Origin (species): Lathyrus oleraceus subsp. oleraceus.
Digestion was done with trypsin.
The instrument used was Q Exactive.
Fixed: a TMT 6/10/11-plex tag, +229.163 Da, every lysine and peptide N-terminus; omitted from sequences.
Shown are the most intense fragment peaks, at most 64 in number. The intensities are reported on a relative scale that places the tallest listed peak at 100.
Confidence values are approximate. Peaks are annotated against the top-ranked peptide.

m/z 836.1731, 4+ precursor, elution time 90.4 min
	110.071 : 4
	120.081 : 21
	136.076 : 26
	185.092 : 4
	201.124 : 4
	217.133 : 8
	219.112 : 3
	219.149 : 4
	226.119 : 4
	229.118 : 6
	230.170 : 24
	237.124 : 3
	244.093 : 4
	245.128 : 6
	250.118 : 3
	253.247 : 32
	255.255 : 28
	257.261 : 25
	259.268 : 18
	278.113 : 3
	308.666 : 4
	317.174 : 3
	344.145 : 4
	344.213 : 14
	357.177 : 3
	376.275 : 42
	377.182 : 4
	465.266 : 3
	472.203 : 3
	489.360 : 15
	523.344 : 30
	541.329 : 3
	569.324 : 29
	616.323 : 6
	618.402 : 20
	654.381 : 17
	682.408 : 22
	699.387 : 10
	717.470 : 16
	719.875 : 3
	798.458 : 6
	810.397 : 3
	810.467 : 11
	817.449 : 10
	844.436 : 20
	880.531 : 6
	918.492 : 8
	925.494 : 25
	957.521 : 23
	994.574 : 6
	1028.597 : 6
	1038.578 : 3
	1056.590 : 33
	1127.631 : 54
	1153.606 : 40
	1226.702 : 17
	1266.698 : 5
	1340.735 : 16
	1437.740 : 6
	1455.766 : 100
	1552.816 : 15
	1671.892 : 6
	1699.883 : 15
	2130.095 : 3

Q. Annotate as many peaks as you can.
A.
376.275 → y1 +K
523.344 → y2 +F
654.381 → y3 +M
817.449 → y4 +Y
918.492 → y5 +T
616.323 → b3 +RDD
308.666 → b3^2
844.436 → b5 +VE
957.521 → b6 +L
1056.590 → b7 +V
1127.631 → b8 +A
1226.702 → b9 +V
1340.735 → b10 +N
1455.766 → b11 +D
1552.816 → b12 +P
1699.883 → b13 +F
2130.095 → b17
1038.578 → b7-H2O
1437.740 → b11-H2O
719.875 → b11-NH3^2
1028.597 → a7
1671.892 → a13
201.124 → int VE-CO
217.133 → int PF-CO
229.118 → int VE
245.128 → int PF
344.145 → int DVE
120.081 → imm. F
136.076 → imm. Y
230.170 → whole tag

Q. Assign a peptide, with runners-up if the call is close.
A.
1) RDDVELVAVNDPFITTDYMTYMFK (0.90)
Probable second peptide in the scan: NPQLQDLDIFVNYVEIK (3+), giving y2 489.360, b3 569.324, y3 618.402, b4 682.408, y4 717.470, b5 810.467, y5 880.531, b6 925.494, y6 994.574, b8 1153.606